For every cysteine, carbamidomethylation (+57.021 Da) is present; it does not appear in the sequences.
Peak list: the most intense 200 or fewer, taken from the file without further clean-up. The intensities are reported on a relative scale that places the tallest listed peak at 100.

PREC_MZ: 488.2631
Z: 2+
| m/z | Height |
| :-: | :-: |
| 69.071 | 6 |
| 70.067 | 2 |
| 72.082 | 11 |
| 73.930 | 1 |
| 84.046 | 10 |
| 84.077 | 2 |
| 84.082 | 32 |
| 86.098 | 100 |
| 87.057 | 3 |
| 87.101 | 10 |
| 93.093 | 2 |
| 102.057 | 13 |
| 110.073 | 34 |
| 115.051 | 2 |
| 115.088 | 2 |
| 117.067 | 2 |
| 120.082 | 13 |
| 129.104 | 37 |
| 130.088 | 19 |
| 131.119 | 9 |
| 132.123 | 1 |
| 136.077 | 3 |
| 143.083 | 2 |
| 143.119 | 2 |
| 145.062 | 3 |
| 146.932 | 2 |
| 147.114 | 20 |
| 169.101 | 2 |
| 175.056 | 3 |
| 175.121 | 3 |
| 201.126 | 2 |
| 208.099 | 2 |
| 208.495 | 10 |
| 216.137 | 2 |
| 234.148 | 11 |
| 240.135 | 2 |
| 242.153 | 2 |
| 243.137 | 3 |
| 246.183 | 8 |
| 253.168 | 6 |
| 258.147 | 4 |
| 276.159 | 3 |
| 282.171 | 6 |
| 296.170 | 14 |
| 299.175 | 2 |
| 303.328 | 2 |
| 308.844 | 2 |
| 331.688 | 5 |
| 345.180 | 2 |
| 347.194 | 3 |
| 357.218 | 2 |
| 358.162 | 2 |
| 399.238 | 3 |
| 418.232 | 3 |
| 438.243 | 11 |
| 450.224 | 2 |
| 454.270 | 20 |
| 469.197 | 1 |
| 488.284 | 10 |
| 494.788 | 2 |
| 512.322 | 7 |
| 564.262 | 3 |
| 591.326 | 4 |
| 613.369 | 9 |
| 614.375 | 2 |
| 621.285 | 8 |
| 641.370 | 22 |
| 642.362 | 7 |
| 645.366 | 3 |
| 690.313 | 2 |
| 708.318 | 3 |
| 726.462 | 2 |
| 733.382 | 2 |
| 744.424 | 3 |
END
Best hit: KNIW[Oxidation]AEAK (confidence 95%)
PTMs: oxidation on W4
Formula: C44H70N12O13
Monoisotopic mass: 974.5185 Da
Precursor mass error: -7.0 ppm
Share of listed intensity explained: 45%
Backbone bonds with an ion: 4 of 7
Observed mass: 974.512 Da
Residues the ladder does not order: K1-N2, I3-W4, E6-A7
Matched peaks: 86.098 (imm. L/I) | 129.104 (y1-H2O+) | 84.082 (imm. K-NH3) | 147.114 (y1+) | 130.088 (y1-NH3+) | 102.057 (imm. E) | 87.101 (imm. L/I 13C) | 84.046 (imm. E-H2O) | 243.137 (b2+) | 418.232 (y4+) | 347.194 (y3+) | 87.057 (imm. N) | 733.382 (y6+) | 201.126 (y2-NH3+)

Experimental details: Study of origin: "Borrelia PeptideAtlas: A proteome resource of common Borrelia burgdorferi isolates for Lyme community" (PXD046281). Origin (species): Borreliella burgdorferi. The sample: strain: B31; time: stationary phase; method: Q Exactive.